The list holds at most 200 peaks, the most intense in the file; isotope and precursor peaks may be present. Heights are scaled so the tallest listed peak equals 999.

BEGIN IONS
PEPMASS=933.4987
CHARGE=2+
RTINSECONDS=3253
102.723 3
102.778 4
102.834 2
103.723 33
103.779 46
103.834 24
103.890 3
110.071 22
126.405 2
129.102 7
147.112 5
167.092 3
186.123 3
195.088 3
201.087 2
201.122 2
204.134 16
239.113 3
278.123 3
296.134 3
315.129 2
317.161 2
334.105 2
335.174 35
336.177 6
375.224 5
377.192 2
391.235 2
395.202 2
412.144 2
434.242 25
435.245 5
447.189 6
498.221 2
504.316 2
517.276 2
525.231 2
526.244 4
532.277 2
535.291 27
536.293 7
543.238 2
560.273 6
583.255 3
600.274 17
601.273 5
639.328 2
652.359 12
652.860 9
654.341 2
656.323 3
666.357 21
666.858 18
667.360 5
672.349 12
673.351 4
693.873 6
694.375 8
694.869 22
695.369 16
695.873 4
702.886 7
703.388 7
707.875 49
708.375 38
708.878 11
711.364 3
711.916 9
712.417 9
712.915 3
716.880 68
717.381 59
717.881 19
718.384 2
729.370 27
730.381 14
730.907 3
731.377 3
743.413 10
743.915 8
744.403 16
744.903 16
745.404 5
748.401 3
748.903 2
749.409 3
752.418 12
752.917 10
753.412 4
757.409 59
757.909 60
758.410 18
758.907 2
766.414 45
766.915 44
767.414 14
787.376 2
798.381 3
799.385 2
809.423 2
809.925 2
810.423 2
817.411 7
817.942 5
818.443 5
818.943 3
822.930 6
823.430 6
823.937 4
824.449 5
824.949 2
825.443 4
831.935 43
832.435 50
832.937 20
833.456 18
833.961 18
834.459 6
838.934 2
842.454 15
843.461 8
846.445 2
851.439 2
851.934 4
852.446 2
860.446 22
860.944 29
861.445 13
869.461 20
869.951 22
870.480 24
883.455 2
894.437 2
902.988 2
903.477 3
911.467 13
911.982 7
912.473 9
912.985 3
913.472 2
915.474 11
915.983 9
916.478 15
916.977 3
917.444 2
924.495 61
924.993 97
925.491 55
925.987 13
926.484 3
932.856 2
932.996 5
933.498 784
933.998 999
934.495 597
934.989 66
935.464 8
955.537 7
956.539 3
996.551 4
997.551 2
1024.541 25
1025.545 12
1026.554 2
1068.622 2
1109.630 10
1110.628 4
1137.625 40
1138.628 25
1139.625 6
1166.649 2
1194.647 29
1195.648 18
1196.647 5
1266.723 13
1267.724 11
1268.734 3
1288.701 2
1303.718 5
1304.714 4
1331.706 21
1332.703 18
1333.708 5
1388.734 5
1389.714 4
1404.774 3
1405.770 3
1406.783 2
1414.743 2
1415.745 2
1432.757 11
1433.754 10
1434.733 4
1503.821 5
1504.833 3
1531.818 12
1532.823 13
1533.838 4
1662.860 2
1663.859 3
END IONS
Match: AENERPTLIIGHTVMGK 99%
Calculated mass: 1864.9829 Da | Precursor mass error: -0.0 ppm | Share of listed intensity explained: 87% | Bond coverage: 14 of 16 | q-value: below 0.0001 | Neutral mass: 1864.983 Da
Annotation: 110.071 is imm H; 129.102 is y1-H2O; 147.112 is y1; 167.092 is GH-CO internal; 186.123 is y2-H2O; 195.088 is GH internal; 201.087 is b2; 201.122 is TV internal; 204.134 is y2; 239.113 is HT internal; 278.123 is GHT-H2O internal; 296.134 is GHT internal; 315.129 is b3; 335.174 is y3; 336.177 is y3 M+1; 395.202 is GHTV internal; 434.242 is y4; 435.245 is y4 M+1; 517.276 is y5-H2O; 535.291 is y5; 536.293 is y5 M+1; 600.274 is b5; 601.273 is b5 M+1; 654.341 is y6-H2O; 666.357 is b12++; 666.858 is b12++ M+1; 667.360 is b12++ M+2; 672.349 is y6; 673.351 is y6 M+1; 707.875 is b13-H2O++; 708.375 is b13-H2O++ M+1; 708.878 is b13-H2O++ M+2; 711.364 is y7-H2O; 711.916 is y13++; 712.417 is y13++ M+1; 712.915 is y13++ M+2; 716.880 is b13++; 717.381 is b13++ M+1; 717.881 is b13++ M+2; 718.384 is b13++ M+3; 729.370 is y7; 757.409 is b14-H2O++; 757.909 is b14-H2O++ M+1; 758.410 is b14-H2O++ M+2; 758.907 is b14-H2O++ M+3; 766.414 is b14++; 766.915 is b14++ M+1; 767.414 is b14++ M+2; 798.381 is b7; 799.385 is b7 M+1; 822.930 is b15-H2O++; 823.430 is b15-H2O++ M+1; 823.937 is b15-H2O++ M+2; 824.449 is y8-H2O; 831.935 is b15++; 832.435 is b15++ M+1; 832.937 is b15++ M+2; 833.456 is y15++; 833.961 is y15++ M+1; 834.459 is y15++ M+2; 842.454 is y8; 843.461 is y8 M+1; 851.439 is b16-H2O++; 851.934 is b16-NH3++; 860.446 is b16++; 860.944 is b16++ M+1; 861.445 is b16++ M+2; 894.437 is b8-NH3; 924.495 is parent-H2O++; 924.993 is parent-NH3++; 925.491 is parent-NH3++ M+1; 925.987 is parent-NH3++ M+2; 926.484 is parent-NH3++ M+3; 933.498 is parent++; 933.998 is parent++ M+1; 934.495 is parent++ M+2; 934.989 is parent++ M+3; 955.537 is y9; 956.539 is y9 M+1; 996.551 is a9; 997.551 is a9 M+1; 1024.541 is b9; 1025.545 is b9 M+1; 1026.554 is b9 M+2; 1068.622 is y10; 1109.630 is a10; 1110.628 is a10 M+1; 1137.625 is b10; 1138.628 is b10 M+1; 1139.625 is b10 M+2; 1166.649 is a11; 1194.647 is b11; 1195.648 is b11 M+1; 1196.647 is b11 M+2; 1266.723 is y12; 1267.724 is y12 M+1; 1268.734 is y12 M+2; 1303.718 is a12; 1304.714 is a12 M+1; 1331.706 is b12; 1332.703 is b12 M+1; 1333.708 is b12 M+2; 1414.743 is b13-H2O; 1415.745 is b13-H2O M+1; 1432.757 is b13; 1433.754 is b13 M+1; 1503.821 is a14; 1504.833 is a14 M+1; 1531.818 is b14; 1532.823 is b14 M+1; 1533.838 is b14 M+2; 1662.860 is b15; 1663.859 is b15 M+1

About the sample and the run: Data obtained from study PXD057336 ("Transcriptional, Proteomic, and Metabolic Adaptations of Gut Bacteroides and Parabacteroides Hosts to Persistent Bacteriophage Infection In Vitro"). Pellets and lyophilized supernatants were lysed in SDS/TEAB, reduced with DTT, alkylated with IAA and trypsin-digested on S-Trap columns. 1D nanoLC-MS/MS ran on a 75 cm C18 column with a 140 min gradient on an Orbitrap Exploris 480, top-15 DDA. Proteolysis: trypsin. Instrument: Orbitrap Exploris 480; fragmentation: HCD.